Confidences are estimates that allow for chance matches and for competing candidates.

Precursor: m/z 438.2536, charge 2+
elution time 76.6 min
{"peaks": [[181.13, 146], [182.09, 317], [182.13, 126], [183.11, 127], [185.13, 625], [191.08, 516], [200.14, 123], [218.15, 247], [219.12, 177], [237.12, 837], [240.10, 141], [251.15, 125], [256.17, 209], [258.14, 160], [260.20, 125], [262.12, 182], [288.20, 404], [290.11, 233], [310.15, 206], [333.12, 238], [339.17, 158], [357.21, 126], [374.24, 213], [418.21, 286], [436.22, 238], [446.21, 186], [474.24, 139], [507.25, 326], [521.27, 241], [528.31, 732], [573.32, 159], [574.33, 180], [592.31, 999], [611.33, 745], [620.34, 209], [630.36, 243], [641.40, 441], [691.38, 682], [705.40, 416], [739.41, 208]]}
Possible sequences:
1. GLIAM(ox)NIK (99%)
Elemental formula: C38H70N10O11S
Monoisotopic mass: 874.4946 Da
Intensity explained: 27%
Cleavages seen: 5 of 7
Protein: succinate dehydrogenase (CT2042, Q8KAV9)
Residues: 170-177
Protein's organism: Chlorobaculum tepidum
Stretches of unproven order: G1-L2, I7-K8
Assignments: y2 = 260.20, y3 = 374.24, y4 = 521.27, y5 = 592.31, y6 = 705.40, y3-NH3 = 357.21, y5-CH4SO = 528.31, y6-CH4SO = 641.40

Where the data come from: Sampled organism(s): Chlorobaculum tepidum TLS. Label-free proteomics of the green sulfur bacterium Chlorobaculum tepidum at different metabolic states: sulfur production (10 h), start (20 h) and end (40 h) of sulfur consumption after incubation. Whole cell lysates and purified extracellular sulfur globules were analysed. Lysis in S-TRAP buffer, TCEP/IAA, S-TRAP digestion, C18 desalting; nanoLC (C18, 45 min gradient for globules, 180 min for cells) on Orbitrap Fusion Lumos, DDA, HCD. Experimental condition: material: whole cell lysate; time: 20 hours post incubation. The protease here was trypsin. Peptide fragmentation: HCD.